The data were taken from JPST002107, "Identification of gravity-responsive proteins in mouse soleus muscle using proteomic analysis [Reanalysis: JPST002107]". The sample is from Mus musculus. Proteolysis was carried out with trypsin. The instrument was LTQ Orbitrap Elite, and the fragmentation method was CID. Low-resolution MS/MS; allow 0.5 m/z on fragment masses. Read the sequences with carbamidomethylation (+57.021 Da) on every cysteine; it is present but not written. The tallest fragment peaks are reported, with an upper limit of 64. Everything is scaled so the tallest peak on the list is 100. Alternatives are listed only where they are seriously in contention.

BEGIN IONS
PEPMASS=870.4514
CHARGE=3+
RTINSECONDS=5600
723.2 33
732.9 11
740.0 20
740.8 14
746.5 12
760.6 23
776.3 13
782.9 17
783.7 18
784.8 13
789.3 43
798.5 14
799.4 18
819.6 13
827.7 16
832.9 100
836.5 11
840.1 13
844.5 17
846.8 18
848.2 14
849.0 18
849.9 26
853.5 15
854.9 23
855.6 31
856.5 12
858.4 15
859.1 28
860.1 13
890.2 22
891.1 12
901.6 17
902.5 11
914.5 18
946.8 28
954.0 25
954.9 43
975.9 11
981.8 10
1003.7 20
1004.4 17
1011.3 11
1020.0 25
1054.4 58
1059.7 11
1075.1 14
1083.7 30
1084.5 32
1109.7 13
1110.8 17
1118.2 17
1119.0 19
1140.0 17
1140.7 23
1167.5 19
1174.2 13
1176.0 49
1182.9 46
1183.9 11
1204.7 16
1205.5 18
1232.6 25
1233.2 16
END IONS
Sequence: NMEQTVKDLQHRLDEAEQLALK
Match probability: 99%
Chemical formula: C110H185N33O38S
Mass error: +1.7 ppm
Intensity explained: 35%
Bond coverage: 12 of 21
Observed mass: 2608.332 Da
Ions assigned:
| m/z | ion |
|---|---|
| 832.9 | y14(2+) |
| 1054.4 | y18(2+) |
| 1176.0 | b20(2+) |
| 1182.9 | y20(2+) |
| 954.9 | b16(2+) |
| 1083.7 | b18(2+) |
| 954.0 | y16(2+) |
| 854.9 | b14(2+) |
| 890.2 | y15(2+) |
| 1003.7 | y17(2+) |
| 901.6 | y8 |
| 1140.0 | b19(2+) |
| 1118.2 | y19(2+) |
| 902.5 | y8 iso1 |